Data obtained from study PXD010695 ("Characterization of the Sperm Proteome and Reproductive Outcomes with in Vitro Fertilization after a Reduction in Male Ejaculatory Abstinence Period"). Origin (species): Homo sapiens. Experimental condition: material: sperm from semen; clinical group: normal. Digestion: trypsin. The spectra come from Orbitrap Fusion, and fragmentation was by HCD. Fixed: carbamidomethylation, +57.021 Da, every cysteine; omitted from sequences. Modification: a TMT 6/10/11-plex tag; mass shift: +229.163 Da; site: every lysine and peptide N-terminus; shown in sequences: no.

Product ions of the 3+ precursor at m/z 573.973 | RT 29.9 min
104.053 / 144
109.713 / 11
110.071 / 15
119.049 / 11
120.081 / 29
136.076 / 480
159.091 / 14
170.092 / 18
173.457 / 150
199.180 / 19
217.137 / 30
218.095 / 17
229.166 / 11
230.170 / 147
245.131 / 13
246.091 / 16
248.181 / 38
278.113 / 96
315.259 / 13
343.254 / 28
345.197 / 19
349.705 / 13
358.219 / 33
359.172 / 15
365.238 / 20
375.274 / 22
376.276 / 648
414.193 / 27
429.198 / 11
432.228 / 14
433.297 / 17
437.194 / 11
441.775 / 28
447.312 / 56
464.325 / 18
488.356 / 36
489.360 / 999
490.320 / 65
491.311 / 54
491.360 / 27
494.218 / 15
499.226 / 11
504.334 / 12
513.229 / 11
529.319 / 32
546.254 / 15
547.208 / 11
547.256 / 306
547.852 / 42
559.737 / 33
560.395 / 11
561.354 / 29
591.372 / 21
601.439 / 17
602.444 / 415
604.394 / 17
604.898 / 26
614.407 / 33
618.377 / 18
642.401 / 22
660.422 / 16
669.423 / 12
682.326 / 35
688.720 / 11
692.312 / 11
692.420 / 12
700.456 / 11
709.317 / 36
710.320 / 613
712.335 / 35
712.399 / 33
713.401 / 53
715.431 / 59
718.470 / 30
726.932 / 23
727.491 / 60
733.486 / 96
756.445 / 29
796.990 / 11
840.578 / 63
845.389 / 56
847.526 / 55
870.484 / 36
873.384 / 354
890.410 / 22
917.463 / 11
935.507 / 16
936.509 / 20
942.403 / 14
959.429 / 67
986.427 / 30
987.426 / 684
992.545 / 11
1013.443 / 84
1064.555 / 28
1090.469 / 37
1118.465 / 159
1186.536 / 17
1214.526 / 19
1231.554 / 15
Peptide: DSDYYNMLLK - 99%
Matched intensity: 74%; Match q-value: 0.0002; Neutral mass: 1718.897 Da
Annotated peaks: 104.05 imm(M), 136.08 imm(Y), 217.14 int ML-CO, 218.10 int NM-CO, 230.17 cleaved tag, 245.13 int ML, 246.09 int NM, 278.11 int YN, 345.20 b1, 358.22 int MLL, 359.17 int NML, 376.28 y1, 432.23 b2, 489.36 y2, 547.26 b3, 602.44 y3, 682.33 a4, 692.31 b4-H2O, 710.32 b4, 733.49 y4, 845.39 a5, 847.53 y5, 873.38 b5, 959.43 a6, 987.43 b6, 1090.47 a7, 1118.47 b7, 1214.53 b8-NH3, 1231.55 b8